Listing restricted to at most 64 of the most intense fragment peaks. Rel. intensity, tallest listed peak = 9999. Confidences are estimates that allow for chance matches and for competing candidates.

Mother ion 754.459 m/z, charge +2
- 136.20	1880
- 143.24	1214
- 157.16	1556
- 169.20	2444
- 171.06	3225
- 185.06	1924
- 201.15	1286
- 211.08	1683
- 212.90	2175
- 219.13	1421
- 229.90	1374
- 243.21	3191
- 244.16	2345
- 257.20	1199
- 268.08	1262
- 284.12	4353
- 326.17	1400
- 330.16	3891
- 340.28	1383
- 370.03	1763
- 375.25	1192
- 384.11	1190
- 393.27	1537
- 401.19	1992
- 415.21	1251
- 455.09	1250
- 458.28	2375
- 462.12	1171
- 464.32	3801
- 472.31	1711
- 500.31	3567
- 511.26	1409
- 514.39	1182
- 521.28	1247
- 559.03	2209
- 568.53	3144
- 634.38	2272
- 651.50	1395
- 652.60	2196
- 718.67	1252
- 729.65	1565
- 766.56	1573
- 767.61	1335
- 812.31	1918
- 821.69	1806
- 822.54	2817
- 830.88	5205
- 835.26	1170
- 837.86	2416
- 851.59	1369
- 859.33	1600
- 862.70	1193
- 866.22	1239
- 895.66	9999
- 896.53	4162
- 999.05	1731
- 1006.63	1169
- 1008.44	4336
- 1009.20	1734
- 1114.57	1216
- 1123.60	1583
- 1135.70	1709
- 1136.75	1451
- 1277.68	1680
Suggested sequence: VALTDIPVAGITIPK
Match probability: 99%
Share of listed intensity explained: 28%
Bonds covered: 6 of 14
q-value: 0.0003
Precursor neutral mass: 1506.903 Da
Ion assignments: 458.28 y_4 | 895.66 y_9 | 1008.44 y_10 | 1123.60 y_11 | 171.06 b_2 | 284.12 b_3 | 500.31 b_5 | 340.28 y_3-NH3 | 143.24 a_2 | 472.31 a_5 | 896.53 y_9 13C

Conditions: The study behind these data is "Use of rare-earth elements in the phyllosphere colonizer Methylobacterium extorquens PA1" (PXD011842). The sample analysed here came from Methylorubrum extorquens PA1. Experimental condition: strain: PA1; material: bacterial cells. Digest: trypsin. Instrument used: Orbitrap Fusion. Fragmentation used: HCD. Fragment m/z values are accurate only to about 0.5.